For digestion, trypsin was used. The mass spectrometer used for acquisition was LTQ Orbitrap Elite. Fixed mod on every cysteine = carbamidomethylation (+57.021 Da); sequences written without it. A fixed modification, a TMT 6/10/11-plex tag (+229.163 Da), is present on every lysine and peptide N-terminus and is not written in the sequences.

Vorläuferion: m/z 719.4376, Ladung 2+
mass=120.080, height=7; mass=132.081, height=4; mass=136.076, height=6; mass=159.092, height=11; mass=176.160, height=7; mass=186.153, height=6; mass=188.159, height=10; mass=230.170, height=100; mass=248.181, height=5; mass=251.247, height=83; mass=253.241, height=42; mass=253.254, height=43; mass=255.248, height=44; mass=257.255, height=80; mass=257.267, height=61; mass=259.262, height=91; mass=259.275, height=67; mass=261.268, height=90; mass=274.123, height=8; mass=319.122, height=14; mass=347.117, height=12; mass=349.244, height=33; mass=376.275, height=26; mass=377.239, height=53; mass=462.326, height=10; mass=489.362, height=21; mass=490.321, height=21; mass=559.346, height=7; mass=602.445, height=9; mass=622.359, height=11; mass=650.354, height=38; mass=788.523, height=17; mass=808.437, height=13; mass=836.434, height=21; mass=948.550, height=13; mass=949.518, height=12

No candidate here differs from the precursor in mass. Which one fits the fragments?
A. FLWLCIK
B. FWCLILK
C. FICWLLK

The answer is C. The matched b and y ions number 6 for A, 6 for B and 10 for C.

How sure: 99%
Peak assignments: 120.080 immonium F, 159.092 immonium W, 230.170 intact tag, 349.244 a(1), 376.275 y(1), 377.239 b(1), 462.326 a(2), 489.362 y(2), 490.321 b(2), 602.445 y(3), 622.359 a(3), 650.354 b(3), 788.523 y(4), 808.437 a(4), 836.434 b(4), 948.550 y(5), 949.518 b(5)